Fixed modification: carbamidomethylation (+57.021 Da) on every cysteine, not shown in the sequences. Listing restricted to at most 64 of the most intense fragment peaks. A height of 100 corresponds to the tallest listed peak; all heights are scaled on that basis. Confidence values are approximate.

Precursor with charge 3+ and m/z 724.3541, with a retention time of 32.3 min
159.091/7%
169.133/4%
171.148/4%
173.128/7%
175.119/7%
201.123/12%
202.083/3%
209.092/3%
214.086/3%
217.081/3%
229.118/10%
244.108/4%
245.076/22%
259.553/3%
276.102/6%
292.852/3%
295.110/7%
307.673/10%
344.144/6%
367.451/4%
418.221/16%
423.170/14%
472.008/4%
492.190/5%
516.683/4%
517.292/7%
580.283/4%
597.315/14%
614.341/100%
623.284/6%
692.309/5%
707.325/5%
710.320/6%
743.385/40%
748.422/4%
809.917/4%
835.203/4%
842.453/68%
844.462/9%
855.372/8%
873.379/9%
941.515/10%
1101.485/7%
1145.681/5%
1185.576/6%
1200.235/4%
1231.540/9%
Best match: TVFM(+15.99)QSYIDEVVEPVGWR, 0.99
Mods: oxidation on M4
Monoisotopic mass: 2170.0405 Da
Explained intensity: 83%
Bonds covered: 13 of 17
Precursor neutral mass: 2170.040 Da
Order taken from the database: T1-V2, F3-Q5, G16-W17
Labelled peaks:
- 175.119: y1
- 418.221: y3
- 517.292: y4
- 614.341: y5
- 307.673: y5 2+
- 743.385: y6
- 842.453: y7
- 941.515: y8
- 1185.576: y10
- 201.123: b2
- 623.284: b5
- 710.320: b6
- 873.379: b7
- 1101.485: b9
- 597.315: y5-NH3
- 692.309: b6-H2O
- 855.372: b7-H2O
- 173.128: a2
- 217.081: int DE-CO
- 229.118: int ID
- 244.108: int GW
- 245.076: int DE
- 276.102: int M(+15.99)Q
- 295.110: int FM(+15.99)
- 344.144: int DEV
- 423.170: int FM(+15.99)Q
- 159.091: immonium W

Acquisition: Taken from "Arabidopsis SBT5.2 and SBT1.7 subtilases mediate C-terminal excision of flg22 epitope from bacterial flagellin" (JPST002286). Sample details: organism: Arabidopsis thaliana; strain: Columbia; material: native 2D gel piece of submerged culture medium; genotype: wild type; medium: B5 liquid medium with 1% sucrose; extract: in-gel Lys-C/trypsin digest. The enzyme used for digestion was trypsin. Instrument: Q Exactive; fragmentation: HCD.